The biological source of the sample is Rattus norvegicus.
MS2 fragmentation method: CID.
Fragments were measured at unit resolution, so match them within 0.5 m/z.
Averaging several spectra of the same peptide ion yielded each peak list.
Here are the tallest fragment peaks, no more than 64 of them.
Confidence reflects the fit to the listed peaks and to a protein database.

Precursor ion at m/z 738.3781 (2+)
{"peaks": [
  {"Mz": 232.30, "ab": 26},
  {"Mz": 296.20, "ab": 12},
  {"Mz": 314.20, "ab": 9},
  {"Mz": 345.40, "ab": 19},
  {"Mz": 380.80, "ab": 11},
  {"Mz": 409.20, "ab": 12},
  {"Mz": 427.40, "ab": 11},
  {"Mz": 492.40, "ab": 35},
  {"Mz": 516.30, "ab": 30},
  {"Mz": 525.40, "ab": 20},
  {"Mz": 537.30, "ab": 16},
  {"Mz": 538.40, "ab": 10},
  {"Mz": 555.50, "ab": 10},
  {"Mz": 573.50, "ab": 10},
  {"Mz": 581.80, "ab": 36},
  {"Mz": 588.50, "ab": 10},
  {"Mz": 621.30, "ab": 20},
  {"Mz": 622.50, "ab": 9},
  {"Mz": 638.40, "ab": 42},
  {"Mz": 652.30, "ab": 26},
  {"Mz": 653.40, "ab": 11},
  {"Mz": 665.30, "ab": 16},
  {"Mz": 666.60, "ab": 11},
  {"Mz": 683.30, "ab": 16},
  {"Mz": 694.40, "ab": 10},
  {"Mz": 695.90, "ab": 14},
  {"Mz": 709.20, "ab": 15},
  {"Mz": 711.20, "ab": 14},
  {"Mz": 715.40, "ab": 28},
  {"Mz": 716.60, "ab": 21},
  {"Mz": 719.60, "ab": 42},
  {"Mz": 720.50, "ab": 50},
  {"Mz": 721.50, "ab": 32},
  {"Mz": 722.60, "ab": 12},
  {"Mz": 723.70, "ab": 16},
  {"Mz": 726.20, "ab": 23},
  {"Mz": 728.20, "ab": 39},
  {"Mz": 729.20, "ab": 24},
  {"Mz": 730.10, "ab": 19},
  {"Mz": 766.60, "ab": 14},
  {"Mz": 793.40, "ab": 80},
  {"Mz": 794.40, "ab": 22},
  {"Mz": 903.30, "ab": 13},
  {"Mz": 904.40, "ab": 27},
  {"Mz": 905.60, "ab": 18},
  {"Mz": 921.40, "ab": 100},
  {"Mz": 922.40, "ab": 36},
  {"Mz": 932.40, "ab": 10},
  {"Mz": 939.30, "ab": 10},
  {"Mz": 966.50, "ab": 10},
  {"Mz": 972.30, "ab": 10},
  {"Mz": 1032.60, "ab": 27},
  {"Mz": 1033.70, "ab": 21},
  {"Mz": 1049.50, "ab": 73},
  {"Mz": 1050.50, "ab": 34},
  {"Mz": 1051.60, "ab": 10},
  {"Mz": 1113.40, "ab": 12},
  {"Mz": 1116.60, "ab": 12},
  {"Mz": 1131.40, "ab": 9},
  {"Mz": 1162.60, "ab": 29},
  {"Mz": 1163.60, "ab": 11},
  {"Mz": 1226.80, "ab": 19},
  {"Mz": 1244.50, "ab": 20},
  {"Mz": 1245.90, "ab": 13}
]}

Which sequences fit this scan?
* EALLQQGDEFLGR (0.99)

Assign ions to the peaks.
m/z 921.40: y8
m/z 793.40: y7
m/z 1049.50: y9
m/z 638.40: y11++
m/z 581.80: y10++
m/z 922.40: y8 isotope
m/z 492.40: y4
m/z 1050.50: y9 isotope
m/z 1162.60: y10
m/z 904.40: y8-NH3
m/z 232.30: y2
m/z 794.40: y7 isotope
m/z 1244.50: b11
m/z 525.40: y9++
m/z 621.30: y5
m/z 345.40: y3
m/z 905.60: y8-NH3 isotope
m/z 537.30: b5-H2O
m/z 683.30: b6
m/z 409.20: b4-H2O
m/z 296.20: b3-H2O
m/z 1113.40: b10-H2O
m/z 427.40: b4
m/z 1163.60: y10 isotope
m/z 555.50: b5
m/z 966.50: b9-H2O
m/z 314.20: b3
m/z 1131.40: b10

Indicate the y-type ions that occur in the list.
y2, y3, y4, y5, y7, y8, y9, y10 and y11.

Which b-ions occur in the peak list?
b3, b4, b5, b6, b10 and b11.

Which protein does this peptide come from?
Cytochrome P450 2C23 (Cyp2c23, P24470), residues 89 to 101.

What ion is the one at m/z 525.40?
Ion: y9++. m/z: 525.40. Corresponds to the last 9 residues (QQGDEFLGR), charge 2+.